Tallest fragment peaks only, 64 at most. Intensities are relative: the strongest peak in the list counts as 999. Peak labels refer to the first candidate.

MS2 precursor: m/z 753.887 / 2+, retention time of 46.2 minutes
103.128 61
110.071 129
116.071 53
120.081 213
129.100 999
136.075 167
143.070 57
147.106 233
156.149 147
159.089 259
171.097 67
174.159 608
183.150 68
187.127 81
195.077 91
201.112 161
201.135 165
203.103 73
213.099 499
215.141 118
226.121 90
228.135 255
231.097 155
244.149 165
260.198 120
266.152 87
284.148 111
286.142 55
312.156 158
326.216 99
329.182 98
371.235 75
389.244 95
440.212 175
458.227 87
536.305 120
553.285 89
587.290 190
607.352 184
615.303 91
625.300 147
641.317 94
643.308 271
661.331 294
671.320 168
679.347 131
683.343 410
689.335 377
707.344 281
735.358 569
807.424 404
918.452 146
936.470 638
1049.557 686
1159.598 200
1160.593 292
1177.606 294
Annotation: [(260.198, "y2 +LK"), (389.244, "y3 +E"), (536.305, "y4 +F"), (607.352, "y5 +A"), (807.424, "y7 +AE"), (936.470, "y8 +E"), (1049.557, "y9 +L"), (1177.606, "y10 +Q"), (231.097, "b2 +ET"), (458.227, "b4 +VQ"), (371.235, "y3-H2O"), (918.452, "y8-H2O"), (1159.598, "y10-H2O"), (1160.593, "y10-NH3"), (312.156, "b3-H2O"), (440.212, "b4-H2O"), (203.103, "a2"), (329.182, "TVQ internal"), (120.081, "Imm-F")]
Proposed peptide: ETVQLEAEAFELK, probability 99%
Modified residues: none; Formula: C67H107N15O24; Calculated mass: 1505.7613 Da; Bonds covered: 9 of 12; Observed mass: 1505.759 Da

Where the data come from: Digestion was done with trypsin.